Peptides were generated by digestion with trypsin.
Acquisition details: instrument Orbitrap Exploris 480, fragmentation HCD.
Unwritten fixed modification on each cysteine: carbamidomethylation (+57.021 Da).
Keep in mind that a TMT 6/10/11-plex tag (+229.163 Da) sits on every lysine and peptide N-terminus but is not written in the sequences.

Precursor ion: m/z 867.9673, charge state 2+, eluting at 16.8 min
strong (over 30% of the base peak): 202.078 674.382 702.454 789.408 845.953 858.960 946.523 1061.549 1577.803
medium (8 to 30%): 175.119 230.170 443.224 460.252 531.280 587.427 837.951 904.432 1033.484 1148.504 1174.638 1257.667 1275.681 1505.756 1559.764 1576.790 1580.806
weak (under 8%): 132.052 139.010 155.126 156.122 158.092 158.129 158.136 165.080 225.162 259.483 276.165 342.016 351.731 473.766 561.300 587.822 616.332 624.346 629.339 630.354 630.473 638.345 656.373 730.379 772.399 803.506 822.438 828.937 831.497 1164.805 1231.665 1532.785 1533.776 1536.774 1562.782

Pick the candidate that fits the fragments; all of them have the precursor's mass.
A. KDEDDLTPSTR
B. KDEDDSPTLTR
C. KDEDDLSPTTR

(A)
b and y ions matched in the spectrum: 20 for A, 14 for B and 17 for C.

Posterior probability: 0.99
Peaks accounted for:
y1 175.12
y2 276.17
y4 460.25
y5 561.30
y6 674.38
y7 789.41
y8 904.43
y9 1033.48
y10 1148.50
b1 587.43
b2 702.45
b3 831.50
b4 946.52
b5 1061.55
b5++ 531.28
b6 1174.64
b6++ 587.82
b7 1275.68
b7++ 638.35
b9++ 730.38
y1-NH3 158.09
y4-NH3 443.22
y6-H2O 656.37
b7-H2O 1257.67
b7-H2O++ 629.34
b10-NH3++ 772.40
a3 803.51
parent-H2O++ 858.96
whole tag 230.17